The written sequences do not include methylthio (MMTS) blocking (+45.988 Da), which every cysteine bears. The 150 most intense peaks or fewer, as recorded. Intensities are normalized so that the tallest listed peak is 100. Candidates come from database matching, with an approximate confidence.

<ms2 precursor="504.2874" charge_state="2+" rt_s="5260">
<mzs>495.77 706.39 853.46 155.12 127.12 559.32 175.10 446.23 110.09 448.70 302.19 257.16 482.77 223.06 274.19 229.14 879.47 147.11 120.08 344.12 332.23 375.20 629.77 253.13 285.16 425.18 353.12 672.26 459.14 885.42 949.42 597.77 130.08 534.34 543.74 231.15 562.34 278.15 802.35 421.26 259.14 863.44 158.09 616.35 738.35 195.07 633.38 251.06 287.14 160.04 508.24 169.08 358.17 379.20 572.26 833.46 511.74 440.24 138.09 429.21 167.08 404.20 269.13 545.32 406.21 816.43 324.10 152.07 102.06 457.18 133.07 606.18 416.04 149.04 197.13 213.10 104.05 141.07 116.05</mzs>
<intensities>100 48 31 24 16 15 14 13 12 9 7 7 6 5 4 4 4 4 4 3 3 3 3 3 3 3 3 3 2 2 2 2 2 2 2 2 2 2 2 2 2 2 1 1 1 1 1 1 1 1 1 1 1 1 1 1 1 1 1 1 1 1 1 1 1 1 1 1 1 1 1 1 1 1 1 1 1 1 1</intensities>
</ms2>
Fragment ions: y3 +AER = 375.20; y4 +A = 446.23; y5 +I = 559.32; y6 +F = 706.39; y7 +F = 853.46; b1 +[+26.0157]-K = 155.12; b2 +F = 302.19; b4 +FI = 562.34; b5 +A = 633.38; b7 +AE = 833.46; y2-NH3 = 287.14; y3-NH3 = 358.17; y4-NH3 = 429.21; b2-NH3 = 285.16; b4-NH3 = 545.32; b5-NH3 = 616.35; b7-NH3 = 816.43; a1 = 127.12; a2 = 274.19; a3 = 421.26; a4 = 534.34; precursor-NH3++ = 495.77; imm. F = 120.08
Proposed sequence: [+26.0157]-KFFIAAER
P(correct): 90%
Calculated mass: 1006.5600 Da
Intensity explained: 68%
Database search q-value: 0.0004
Protein match: Sushi domain-containing protein (HPBE_LOCUS1973, A0A183F730)
Location: 143-150
Observed mass: 1006.560 Da
Order taken from the database: A6-E7

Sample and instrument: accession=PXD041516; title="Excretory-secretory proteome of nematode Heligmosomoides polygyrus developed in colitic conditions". Sample from Heligmosomoides polygyrus bakeri. Conditions of this sample: material: excretory-secretory products; time: L4 stage (6 days post infection). Digestion protease: trypsin. Mass spectrometer: LTQ Orbitrap Elite.